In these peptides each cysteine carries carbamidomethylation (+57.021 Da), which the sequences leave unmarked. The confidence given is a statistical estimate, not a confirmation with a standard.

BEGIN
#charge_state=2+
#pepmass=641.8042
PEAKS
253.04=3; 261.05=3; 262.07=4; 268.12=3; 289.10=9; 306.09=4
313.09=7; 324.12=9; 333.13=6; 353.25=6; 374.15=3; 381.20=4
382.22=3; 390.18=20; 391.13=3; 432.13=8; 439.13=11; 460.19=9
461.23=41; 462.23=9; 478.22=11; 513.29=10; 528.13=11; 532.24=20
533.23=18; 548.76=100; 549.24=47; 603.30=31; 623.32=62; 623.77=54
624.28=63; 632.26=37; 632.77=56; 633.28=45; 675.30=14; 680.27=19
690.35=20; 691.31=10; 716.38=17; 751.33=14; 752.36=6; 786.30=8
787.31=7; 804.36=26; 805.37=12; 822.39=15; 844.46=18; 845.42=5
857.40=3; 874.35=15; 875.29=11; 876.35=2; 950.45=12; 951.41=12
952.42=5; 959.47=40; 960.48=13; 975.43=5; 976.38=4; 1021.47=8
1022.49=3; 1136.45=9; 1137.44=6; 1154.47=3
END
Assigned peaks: {"y(2) +DK": 262.07, "y(3) +A": 333.13, "y(4) +Q": 461.23, "y(5) +A": 532.24, "y(6) +A": 603.30, "y(7) +I": 716.38, "y(8) +Q": 844.46, "y(9) +D": 959.47, "y(10)++ +H": 548.76, "b(3) +DAH": 324.12, "b(4) +D": 439.13, "b(6) +QI": 680.27, "b(7) +A": 751.33, "b(8) +A": 822.39, "b(9) +Q": 950.45, "b(10) +A": 1021.47, "b(11) +D": 1136.45, "b(3)-H2O": 306.09, "b(8)-H2O": 804.36, "prec-H2O++": 632.77, "y(4) M+1": 462.23, "b(7) M+1": 752.36, "y(8) M+1": 845.42, "y(9) M+1": 960.48, "b(10) M+1": 1022.49, "b(11) M+1": 1137.44}
Top hit: DAHDQIAAQADK, high
PTMs: none | Error: -0.9 ppm | Matched intensity: 47% | Backbone bonds with an ion: 10 of 11 | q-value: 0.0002 | From protein: Phage shock protein A (BAE27_15625, A0A1E7YIJ3) | Residues: 106-117

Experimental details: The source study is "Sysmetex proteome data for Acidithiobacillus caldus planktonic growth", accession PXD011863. The sample is from Acidithiobacillus caldus. The sample: material: planktonic cells. The digest was prepared with trypsin. Tandem mass spectra were obtained on LTQ Orbitrap Elite. Fragment masses are of low resolution, good to about 0.5 m/z.